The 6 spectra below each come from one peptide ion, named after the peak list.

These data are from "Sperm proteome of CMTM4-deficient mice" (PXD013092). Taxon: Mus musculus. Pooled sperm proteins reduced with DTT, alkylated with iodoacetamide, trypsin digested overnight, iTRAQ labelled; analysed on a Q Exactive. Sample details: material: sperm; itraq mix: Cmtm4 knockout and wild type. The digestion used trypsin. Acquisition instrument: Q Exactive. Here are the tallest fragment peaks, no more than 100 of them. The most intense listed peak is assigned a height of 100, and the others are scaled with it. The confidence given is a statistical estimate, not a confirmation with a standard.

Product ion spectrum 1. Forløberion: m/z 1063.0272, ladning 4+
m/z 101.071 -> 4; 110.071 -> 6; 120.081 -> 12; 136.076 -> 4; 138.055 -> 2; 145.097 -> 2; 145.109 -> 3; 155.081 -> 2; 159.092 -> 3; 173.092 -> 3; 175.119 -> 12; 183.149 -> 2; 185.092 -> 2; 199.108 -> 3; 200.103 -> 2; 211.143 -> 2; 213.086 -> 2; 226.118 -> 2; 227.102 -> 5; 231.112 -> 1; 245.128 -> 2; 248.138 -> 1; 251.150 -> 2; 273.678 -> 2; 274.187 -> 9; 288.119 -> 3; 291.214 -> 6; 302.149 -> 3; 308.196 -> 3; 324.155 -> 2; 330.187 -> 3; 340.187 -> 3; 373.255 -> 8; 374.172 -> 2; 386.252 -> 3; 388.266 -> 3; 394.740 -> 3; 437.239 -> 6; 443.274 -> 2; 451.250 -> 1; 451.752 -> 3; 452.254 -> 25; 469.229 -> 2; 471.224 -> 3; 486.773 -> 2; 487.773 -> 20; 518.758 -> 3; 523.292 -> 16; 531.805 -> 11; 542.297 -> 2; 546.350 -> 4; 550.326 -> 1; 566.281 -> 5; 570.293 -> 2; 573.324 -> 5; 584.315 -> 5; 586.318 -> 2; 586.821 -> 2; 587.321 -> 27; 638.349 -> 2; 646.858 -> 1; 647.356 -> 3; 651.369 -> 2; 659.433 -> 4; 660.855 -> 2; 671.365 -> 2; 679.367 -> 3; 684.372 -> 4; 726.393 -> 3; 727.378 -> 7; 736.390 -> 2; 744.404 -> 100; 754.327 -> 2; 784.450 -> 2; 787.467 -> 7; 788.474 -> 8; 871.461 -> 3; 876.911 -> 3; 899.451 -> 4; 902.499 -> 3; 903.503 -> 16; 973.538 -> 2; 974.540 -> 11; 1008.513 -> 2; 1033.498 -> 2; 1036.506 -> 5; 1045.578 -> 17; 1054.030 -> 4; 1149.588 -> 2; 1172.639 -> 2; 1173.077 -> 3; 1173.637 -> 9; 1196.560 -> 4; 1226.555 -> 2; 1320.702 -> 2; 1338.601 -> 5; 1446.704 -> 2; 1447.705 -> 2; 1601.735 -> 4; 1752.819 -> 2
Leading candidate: [iTRAQ4plex]-K[iTRAQ4plex]EIEDAAQFATADPEPPLEELGYHIYSSDPPFEVR
Est. probability: 90%
Chemical formula: C187[13C]6H286N44[15N]2O62
Monoisotopic mass: 4248.0783 Da
Explained intensity: 74%
Bond coverage: 16 of 34
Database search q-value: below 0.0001
Taxon: Mus musculus
Matched peaks: y6 (744.40), b8^2+ (587.32), b5^2+ (452.25), b6^2+ (487.77), b7 (1045.58), b5 (903.50), b7^2+ (523.29), y1 (175.12), F immonium (120.08), b6 (974.54), b8 (1173.64), y2 (274.19), b4 (788.47), y6-NH3 (727.38), H immonium (110.07), int(EPPL) (437.24), int(PE) (227.10), int(PPLEE) (566.28), Y immonium (136.08), b2 (546.35), Q immonium (101.07), y10 (1196.56), b3 (659.43), int(PPL) (308.20), whole tag (145.11), int(PE-CO) (199.11), b4^2+ (394.74), y6-H2O (726.39), int(PPLEEL) (679.37), int(TAD) (288.12), int(PPFE) (471.22), y20^2+ (1173.08), int(AT) (173.09), int(PLE) (340.19), y5 (647.36), y9 (1033.50), int(PL-CO) (183.15), b9^2+ (660.86), int(DP) (213.09), b2^2+ (273.68), y12 isotope (1447.71), int(PL) (211.14), int(PLEE) (469.23), int(DP-CO) (185.09), y12 (1446.70), int(AT-H2O) (155.08), int(PPFEV) (570.29), int(HI) (251.15), int(AQ) (200.10), int(PEP) (324.16), b9 (1320.70), int(PFE) (374.17), int(AT-CO) (145.10), int(PF) (245.13)

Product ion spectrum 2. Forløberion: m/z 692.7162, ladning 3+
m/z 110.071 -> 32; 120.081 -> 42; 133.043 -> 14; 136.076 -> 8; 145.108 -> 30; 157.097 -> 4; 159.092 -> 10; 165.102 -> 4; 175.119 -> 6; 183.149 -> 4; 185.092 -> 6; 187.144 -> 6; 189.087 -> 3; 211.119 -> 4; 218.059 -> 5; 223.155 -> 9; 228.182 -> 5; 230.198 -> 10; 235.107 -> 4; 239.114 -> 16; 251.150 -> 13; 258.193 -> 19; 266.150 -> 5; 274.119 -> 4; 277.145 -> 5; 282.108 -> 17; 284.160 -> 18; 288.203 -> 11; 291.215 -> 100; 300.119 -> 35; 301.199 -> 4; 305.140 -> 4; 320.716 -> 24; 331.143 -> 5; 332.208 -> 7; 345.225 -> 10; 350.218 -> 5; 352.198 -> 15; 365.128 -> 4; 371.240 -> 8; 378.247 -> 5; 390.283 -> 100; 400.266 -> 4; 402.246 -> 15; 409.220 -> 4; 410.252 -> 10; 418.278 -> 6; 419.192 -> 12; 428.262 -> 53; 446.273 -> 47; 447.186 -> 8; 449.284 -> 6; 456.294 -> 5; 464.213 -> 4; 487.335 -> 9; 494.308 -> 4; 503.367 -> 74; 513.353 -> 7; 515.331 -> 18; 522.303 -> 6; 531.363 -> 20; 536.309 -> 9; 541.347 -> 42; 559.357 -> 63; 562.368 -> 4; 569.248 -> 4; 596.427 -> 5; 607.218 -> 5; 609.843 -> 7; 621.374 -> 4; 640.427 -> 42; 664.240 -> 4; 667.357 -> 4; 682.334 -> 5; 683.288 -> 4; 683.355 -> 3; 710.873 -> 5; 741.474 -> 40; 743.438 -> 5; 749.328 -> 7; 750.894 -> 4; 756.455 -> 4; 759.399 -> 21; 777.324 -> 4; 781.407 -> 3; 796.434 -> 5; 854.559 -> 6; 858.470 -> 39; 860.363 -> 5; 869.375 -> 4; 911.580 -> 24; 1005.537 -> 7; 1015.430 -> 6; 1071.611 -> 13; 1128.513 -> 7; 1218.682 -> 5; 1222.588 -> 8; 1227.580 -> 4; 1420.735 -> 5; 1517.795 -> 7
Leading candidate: [iTRAQ4plex]-LSTLPSDFC[Carbamidomethyl]GLTHLVK[iTRAQ4plex]
Est. probability: 99%
Chemical formula: C88[13C]6H154N22[15N]2O26S
Monoisotopic mass: 2075.1329 Da
Explained intensity: 79%
Bond coverage: 15 of 15
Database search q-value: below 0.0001
Taxon: Mus musculus
Matched peaks: y2 (390.28), y1 (291.22), y3 (503.37), b4 (559.36), b3-H2O (428.26), b3 (446.27), b4-H2O (541.35), F immonium (120.08), y4 (640.43), y5 (741.47), b7 (858.47), int(PSD) (300.12), H immonium (110.07), whole tag (145.11), y4^2+ (320.72), y7 (911.58), y12^2+ (759.40), a4 (531.36), b1 (258.19), int(PSD-H2O) (282.11), int(TH) (239.11), int(LTH) (352.20), C(cam) immonium (133.04), y8 (1071.61), int(HL) (251.15), b2 (345.23), a1 (230.20), int(HL-CO) (223.16), y8^2+ (536.31), b10 (1222.59), int(PSDF) (447.19), y5^2+ (371.24), y9^2+ (609.84), y12 (1517.80), b8 (1005.54), a3 (418.28), y6 (854.56), int(PS) (185.09), y9 (1218.68), int(C[Carbamidomethyl]G) (218.06), int(C[Carbamidomethyl]GL) (331.14), y11^2+ (710.87), y7^2+ (456.29), b6 (743.44), int(PSDFC[Carbamidomethyl]) (607.22), int(HLV) (350.22), y11 (1420.74), int(PSDFC[Carbamidomethyl]G) (664.24), int(FC[Carbamidomethyl]G) (365.13), int(PS-CO) (157.10), y10^2+ (667.36), int(GLTH) (409.22), int(TH-CO) (211.12), int(ST) (189.09)

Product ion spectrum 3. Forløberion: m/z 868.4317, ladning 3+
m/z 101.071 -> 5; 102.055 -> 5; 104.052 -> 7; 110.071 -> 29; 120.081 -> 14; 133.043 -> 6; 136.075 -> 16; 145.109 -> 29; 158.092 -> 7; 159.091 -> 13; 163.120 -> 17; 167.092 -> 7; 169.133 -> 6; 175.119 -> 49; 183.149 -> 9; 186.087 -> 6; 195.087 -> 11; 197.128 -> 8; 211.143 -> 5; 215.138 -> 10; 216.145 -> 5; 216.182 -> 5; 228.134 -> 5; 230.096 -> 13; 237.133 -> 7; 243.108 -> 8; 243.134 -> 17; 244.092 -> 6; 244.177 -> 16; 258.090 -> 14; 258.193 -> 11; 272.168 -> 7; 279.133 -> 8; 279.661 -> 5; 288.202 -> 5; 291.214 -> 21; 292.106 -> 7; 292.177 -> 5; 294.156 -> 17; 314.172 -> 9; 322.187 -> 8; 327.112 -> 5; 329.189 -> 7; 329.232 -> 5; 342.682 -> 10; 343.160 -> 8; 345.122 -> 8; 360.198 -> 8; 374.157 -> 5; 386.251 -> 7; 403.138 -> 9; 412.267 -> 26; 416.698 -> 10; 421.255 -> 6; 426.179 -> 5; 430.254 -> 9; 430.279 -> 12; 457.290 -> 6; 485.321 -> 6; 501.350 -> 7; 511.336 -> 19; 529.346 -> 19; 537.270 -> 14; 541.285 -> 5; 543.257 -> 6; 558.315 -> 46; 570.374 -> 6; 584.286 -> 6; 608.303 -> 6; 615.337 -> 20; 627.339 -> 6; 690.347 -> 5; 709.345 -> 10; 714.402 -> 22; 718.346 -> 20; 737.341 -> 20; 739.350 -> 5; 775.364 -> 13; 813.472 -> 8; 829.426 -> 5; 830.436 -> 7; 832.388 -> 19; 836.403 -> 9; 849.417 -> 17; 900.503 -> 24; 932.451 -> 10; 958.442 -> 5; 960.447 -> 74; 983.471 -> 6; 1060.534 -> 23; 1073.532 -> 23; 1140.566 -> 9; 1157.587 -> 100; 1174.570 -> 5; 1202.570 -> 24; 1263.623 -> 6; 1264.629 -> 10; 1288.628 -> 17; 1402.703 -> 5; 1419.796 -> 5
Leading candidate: [iTRAQ4plex]-VWQC[Carbamidomethyl]GGQLEIMPC[Carbamidomethyl]SVVGHVFR
Est. probability: 99%
Chemical formula: C112[13C]3H179N32[15N]O30S3
Monoisotopic mass: 2602.2729 Da
Explained intensity: 64%
Bond coverage: 20 of 20
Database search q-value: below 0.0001
Taxon: Mus musculus
Matched peaks: y10 (1157.59), b7 (960.45), y1 (175.12), b3 (558.32), H immonium (110.07), whole tag (145.11), y8 (900.50), b9 (1202.57), b8 (1073.53), y9 (1060.53), y6 (714.40), b4 (718.35), y5 (615.34), b6 (832.39), y11 (1288.63), int(LE) (243.13), int(VGH) (294.16), b1 (244.18), int(PC[Carbamidomethyl]) (258.09), F immonium (120.08), b5 (775.36), W immonium (159.09), int(PC[Carbamidomethyl]-CO) (230.10), int(GH) (195.09), int(LE-CO) (215.14), a7 (932.45), y10-NH3 (1140.57), b2 (430.25), int(QC[Carbamidomethyl]GG) (403.14), int(PC[Carbamidomethyl]S) (345.12), y7 (813.47), y2 (322.19), int(GGQ) (243.11), M immonium (104.05), int(HV) (237.13), int(GH-CO) (167.09), y1-NH3 (158.09), y3 (421.26), C(cam) immonium (133.04), int(PC[Carbamidomethyl]SVV) (543.26), int(GQ) (186.09), y4^2+ (279.66), Q immonium (101.07), E immonium (102.06), a1 (216.18), int(PC[Carbamidomethyl]S-H2O) (327.11), a4 (690.35), b3-NH3 (541.29)

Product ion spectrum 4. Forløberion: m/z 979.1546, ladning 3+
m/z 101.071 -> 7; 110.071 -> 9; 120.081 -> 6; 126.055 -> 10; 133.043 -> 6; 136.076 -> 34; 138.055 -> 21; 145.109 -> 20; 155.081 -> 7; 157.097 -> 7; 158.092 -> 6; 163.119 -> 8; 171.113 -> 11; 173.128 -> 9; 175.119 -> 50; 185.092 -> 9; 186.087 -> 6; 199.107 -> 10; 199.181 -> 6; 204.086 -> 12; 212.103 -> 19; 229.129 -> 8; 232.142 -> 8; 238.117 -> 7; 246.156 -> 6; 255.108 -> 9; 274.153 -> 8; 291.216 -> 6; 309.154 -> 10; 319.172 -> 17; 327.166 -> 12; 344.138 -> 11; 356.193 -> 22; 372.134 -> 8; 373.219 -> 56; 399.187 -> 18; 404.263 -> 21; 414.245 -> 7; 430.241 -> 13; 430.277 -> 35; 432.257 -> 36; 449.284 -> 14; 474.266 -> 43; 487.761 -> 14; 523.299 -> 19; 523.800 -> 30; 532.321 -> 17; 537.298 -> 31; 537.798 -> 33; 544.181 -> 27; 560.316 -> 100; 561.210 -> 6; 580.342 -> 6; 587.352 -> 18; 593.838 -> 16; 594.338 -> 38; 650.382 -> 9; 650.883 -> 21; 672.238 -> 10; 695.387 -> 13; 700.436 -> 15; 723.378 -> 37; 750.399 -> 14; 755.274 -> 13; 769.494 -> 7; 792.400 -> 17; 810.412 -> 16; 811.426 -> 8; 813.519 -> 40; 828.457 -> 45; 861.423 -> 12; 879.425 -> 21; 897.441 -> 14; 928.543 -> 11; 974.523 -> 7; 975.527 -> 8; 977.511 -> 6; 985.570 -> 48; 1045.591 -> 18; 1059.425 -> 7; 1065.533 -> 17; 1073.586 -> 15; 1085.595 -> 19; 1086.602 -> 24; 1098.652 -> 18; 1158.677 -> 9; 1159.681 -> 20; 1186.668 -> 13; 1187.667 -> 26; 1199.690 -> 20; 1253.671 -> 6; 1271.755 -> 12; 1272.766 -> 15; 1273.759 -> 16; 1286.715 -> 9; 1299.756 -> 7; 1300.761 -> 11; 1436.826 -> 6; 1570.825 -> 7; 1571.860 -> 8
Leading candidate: [iTRAQ4plex]-SSLQYSSPAPGGC[Carbamidomethyl]GDQTLGDLLLTPTR
Est. probability: 99%
Chemical formula: C122[13C]3H203N34[15N]O44S
Monoisotopic mass: 2934.4515 Da
Explained intensity: 51%
Bond coverage: 19 of 26
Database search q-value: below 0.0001
Taxon: Mus musculus
Matched peaks: b4 (560.32), y3 (373.22), y1 (175.12), y9 (985.57), y4 (474.27), y7 (813.52), b5 (723.38), b3 (432.26), Y immonium (136.08), int(PGGC[Carbamidomethyl]GD) (544.18), y3-NH3 (356.19), a3 (404.26), b7-H2O (879.43), y11 (1199.69), whole tag (145.11), int(PGG) (212.10), y10 (1098.65), y5 (587.35), a4 (532.32), b6-H2O (792.40), b9 (1065.53), b2 (319.17), b6 (810.41), y6 (700.44), b7 (897.44), y14^2+ (750.40), a5 (695.39), y8 (928.54), int(LG) (171.11), int(TP) (199.11), int(SP) (185.09), int(PGGC[Carbamidomethyl]) (372.13), b1 (232.14), Q immonium (101.07), int(PG) (155.08), b3-H2O (414.25), int(SP-CO) (157.10), y1-NH3 (158.09), C(cam) immonium (133.04)

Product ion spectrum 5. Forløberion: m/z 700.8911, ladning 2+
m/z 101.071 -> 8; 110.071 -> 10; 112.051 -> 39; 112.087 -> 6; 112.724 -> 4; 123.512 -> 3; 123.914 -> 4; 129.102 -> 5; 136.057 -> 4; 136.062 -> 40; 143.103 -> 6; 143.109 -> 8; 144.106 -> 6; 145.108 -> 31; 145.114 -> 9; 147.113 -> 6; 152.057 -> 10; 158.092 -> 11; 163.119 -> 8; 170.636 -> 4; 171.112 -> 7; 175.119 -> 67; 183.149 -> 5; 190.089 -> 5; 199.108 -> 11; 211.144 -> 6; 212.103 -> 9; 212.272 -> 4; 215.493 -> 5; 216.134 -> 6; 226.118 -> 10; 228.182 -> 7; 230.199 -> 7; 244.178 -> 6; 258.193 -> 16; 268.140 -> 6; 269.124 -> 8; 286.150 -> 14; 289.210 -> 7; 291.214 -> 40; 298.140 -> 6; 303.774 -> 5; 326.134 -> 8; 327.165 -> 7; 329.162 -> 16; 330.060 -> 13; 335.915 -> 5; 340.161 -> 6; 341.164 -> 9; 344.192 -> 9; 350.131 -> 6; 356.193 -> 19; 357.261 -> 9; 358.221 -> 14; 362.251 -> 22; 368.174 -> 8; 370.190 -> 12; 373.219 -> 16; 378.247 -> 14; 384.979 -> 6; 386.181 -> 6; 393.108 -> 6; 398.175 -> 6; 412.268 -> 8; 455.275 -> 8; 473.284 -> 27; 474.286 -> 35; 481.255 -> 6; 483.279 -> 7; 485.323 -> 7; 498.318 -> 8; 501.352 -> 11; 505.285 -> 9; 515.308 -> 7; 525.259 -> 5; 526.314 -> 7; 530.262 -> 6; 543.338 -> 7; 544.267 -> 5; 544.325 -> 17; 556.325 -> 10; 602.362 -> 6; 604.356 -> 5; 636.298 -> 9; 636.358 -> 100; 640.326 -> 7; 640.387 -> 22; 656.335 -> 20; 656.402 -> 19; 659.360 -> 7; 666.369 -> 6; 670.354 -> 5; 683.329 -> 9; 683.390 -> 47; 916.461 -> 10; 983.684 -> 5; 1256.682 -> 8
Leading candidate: [iTRAQ4plex]-LVQEQGSHSK[iTRAQ4plex]
Est. probability: 90%
Chemical formula: C54[13C]6H101N17[15N]2O19
Monoisotopic mass: 1399.7663 Da
Explained intensity: 14%
Bond coverage: 7 of 9
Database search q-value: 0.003
Taxon: Mus musculus
Matched peaks: y1 (291.21), whole tag (145.11), b1 (258.19), y2 (378.25), y7 (916.46), H immonium (110.07), b2 (357.26), Q immonium (101.07), y5 (659.36), a1 (230.20), y3 (515.31), b3 (485.32)

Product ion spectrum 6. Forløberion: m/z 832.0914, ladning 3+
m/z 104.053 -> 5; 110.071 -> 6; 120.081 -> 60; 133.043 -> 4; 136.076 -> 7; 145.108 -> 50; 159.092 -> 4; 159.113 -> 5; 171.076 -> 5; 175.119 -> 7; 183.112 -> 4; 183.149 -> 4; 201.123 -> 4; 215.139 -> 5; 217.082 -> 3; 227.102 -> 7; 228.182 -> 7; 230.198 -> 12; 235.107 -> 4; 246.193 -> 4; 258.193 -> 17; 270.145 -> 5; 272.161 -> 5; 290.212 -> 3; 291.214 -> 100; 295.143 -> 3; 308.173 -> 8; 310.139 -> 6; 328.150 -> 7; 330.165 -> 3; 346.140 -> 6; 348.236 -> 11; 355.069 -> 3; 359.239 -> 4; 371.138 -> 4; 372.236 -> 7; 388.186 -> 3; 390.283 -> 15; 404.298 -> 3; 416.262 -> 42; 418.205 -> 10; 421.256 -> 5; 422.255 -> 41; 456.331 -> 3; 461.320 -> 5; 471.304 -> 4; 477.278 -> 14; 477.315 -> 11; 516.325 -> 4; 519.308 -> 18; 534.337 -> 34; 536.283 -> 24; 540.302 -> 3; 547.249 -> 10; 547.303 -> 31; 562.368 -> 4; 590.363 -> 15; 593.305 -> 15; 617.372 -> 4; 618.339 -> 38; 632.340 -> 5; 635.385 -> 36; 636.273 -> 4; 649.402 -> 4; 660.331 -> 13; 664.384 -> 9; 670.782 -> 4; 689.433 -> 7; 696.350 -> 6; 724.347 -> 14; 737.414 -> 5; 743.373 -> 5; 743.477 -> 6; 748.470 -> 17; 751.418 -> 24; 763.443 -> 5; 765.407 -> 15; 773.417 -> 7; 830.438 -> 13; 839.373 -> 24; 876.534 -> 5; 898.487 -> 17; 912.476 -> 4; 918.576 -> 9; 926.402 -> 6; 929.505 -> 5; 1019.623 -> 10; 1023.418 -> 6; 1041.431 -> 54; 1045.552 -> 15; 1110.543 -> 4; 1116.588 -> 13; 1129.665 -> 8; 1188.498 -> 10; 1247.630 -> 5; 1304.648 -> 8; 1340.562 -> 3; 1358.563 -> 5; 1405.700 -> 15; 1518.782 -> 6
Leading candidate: [iTRAQ4plex]-YLDGMDSDFTSVTGLLTGSVK[iTRAQ4plex]
Est. probability: 99%
Chemical formula: C104[13C]6H176N24[15N]2O37S
Monoisotopic mass: 2493.2552 Da
Explained intensity: 47%
Bond coverage: 17 of 20
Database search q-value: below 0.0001
Matched peaks: y1 (291.21), F immonium (120.08), b8 (1041.43), whole tag (145.11), y5 (635.39), y4 (534.34), b6 (839.37), b3 (536.28), y6 (748.47), b4 (593.31), y2 (390.28), b5 (724.35), y3 (477.32), b9 (1188.50), y9 (1019.62), y8 (918.58), b1 (308.17), Y immonium (136.08), b7 (926.40), a5 (696.35), b8-H2O (1023.42), M immonium (104.05), p^2+ (1247.63), int(LT) (215.14), b2 (421.26), b11-H2O (1358.56), int(TGL) (272.16), y5-H2O (617.37), y4-H2O (516.33), int(VT) (201.12), int(VT-H2O) (183.11)